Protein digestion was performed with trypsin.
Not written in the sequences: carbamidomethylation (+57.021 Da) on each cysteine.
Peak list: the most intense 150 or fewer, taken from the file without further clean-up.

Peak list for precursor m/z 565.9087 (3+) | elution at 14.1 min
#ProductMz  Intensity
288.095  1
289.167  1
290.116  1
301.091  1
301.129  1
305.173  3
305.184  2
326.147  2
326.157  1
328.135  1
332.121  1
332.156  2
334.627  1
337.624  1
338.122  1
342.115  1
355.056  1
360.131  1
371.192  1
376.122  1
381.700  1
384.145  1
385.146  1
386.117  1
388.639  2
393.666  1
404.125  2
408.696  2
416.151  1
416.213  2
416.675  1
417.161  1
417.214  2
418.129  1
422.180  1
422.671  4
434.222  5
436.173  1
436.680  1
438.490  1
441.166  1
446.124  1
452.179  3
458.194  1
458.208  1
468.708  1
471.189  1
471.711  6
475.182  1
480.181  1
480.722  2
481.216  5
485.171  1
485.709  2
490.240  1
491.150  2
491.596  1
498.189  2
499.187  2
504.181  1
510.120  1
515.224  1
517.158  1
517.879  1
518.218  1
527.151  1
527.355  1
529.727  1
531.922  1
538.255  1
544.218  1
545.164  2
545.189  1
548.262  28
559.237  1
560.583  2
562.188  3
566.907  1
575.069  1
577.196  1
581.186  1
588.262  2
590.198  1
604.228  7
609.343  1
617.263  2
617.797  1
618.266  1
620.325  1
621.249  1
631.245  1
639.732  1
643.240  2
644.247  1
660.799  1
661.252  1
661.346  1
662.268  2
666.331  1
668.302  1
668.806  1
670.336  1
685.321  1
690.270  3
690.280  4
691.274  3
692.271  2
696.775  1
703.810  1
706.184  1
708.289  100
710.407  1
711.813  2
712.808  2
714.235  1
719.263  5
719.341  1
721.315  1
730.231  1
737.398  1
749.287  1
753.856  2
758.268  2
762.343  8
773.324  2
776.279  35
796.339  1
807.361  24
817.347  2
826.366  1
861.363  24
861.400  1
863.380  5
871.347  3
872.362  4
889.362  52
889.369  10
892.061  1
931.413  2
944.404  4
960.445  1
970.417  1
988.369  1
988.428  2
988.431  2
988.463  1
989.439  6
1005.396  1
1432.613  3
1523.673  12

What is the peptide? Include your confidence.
{"GDTSHYDLVCNESAK": "99%"}

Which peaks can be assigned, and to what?
- HY internal, 301.13
- y3, 305.18
- b7^2, 388.64
- HYD internal, 416.15
- y4-H2O, 416.21
- y4, 434.22
- b8-H2O^2, 436.17
- DTSH internal, 441.17
- b5-H2O, 480.18
- b9-H2O^2, 485.71
- CNES internal, 491.15
- b5, 498.19
- y5, 548.26
- b6-H2O, 643.24
- b6-H2O iso1, 644.25
- b6, 661.25
- y11^2, 668.30
- y11^2 iso1, 668.81
- y6-H2O, 690.28
- y6-NH3, 691.27
- y6, 708.29
- y12^2, 711.81
- b7-H2O, 758.27
- y13^2, 762.34
- b7, 776.28
- y7, 807.36
- a8, 861.36
- b8-H2O, 871.35
- b8, 889.37
- b9-H2O, 970.42
- b9, 988.43
- y13, 1523.67

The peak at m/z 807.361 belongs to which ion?
The signal at m/z 807.361 corresponds to y7, namely the last 7 residues (VCNESAK), charge 1+.

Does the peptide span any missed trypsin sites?
None.

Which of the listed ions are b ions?
b5, b6, b7, b8 and b9.

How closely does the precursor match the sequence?
The mass error is -9.6 ppm, as the calculated m/z is 565.9141.